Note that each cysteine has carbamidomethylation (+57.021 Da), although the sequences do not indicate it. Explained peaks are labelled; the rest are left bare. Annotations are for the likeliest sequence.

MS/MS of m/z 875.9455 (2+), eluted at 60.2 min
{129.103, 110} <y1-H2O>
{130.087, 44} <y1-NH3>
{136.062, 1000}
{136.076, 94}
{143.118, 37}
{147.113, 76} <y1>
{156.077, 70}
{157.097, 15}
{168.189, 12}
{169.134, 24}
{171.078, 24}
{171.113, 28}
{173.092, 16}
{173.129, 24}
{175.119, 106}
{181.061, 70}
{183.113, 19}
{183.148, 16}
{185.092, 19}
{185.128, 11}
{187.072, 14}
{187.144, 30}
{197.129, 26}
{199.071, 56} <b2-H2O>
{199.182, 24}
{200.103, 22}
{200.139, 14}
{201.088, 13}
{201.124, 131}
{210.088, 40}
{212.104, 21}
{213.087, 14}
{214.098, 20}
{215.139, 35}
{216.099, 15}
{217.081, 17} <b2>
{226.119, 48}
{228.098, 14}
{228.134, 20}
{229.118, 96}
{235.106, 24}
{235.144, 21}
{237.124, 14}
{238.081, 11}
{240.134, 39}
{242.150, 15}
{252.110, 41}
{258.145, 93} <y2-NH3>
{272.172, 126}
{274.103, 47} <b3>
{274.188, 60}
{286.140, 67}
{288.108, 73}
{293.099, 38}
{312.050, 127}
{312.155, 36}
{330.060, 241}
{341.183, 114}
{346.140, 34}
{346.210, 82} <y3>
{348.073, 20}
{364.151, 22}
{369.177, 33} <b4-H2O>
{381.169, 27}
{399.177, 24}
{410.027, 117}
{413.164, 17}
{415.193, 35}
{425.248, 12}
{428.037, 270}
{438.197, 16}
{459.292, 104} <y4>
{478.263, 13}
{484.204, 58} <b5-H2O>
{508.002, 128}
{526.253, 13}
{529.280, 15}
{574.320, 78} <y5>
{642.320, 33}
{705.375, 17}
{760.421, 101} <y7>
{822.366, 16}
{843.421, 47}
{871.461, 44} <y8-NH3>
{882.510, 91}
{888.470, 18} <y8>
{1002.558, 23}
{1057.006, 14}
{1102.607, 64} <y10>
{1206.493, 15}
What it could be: {"ESGLDFTLQSVDLAQK": "99%"}
Modified residues: none; Share of listed intensity explained: 19%

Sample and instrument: Proteins were digested with trypsin.